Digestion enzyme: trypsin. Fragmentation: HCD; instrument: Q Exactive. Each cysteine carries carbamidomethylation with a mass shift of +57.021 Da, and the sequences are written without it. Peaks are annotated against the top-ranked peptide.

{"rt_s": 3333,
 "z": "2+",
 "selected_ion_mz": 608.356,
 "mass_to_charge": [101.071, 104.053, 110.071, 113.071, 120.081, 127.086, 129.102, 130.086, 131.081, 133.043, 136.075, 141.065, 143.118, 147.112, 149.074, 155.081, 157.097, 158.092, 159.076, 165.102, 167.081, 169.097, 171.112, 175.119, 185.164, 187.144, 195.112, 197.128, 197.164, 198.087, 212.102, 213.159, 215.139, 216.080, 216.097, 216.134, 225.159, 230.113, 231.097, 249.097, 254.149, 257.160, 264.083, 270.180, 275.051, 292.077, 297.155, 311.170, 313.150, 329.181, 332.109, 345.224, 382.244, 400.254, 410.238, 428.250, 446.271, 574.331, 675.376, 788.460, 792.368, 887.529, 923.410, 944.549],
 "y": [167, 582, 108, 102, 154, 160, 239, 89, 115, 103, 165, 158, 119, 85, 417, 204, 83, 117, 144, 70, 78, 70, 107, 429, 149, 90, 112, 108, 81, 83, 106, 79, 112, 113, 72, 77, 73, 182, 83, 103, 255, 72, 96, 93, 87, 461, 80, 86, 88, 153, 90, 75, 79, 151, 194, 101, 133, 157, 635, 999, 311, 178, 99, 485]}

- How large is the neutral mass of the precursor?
  The expression (m/z − 1.00728) × 2 evaluates to 1214.697 Da.

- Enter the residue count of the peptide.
  The peptide is 12 residues long.

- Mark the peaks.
  101.071 [immonium Q]; 129.102 [int. GV-CO]; 131.081 [a2]; 141.065 [b2-H2O]; 143.118 [int. LG-CO]; 157.097 [int. GV]; 158.092 [y1-NH3]; 159.076 [b2]; 171.112 [int. LG]; 175.119 [y1]; 185.164 [int. VI-CO]; 187.144 [int. TL-CO]; 197.128 [int. TL-H2O]; 212.102 [int. TQ-H2O]; 213.159 [int. VI]; 215.139 [int. TL]; 230.113 [int. TQ]; 254.149 [b3-H2O]; 257.160 [y2-NH3]; 270.180 [int. LGV]; 311.170 [b4-H2O]; 329.181 [b4]; 345.224 [y3]; 400.254 [a5]; 410.238 [b5-H2O]; 428.250 [b5]; 446.271 [y4]; 574.331 [y5]; 675.376 [y6]; 788.460 [y7]; 887.529 [y8]; 944.549 [y9]

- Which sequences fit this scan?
  GTLGVITQTAVR - 0.99

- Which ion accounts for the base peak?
  m/z 788.460 corresponds to y7, i.e. the last 7 residues (ITQTAVR), charge 1+.

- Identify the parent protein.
  D-lactate dehydrogenase (cytochrome) (Bm1_34710, A0A1P6BYY1), residues 211 to 222.

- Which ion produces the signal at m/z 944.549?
  That's y9 at m/z 944.549, in other words the last 9 residues (GVITQTAVR), charge 1+.

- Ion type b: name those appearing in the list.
  b2, b4 and b5.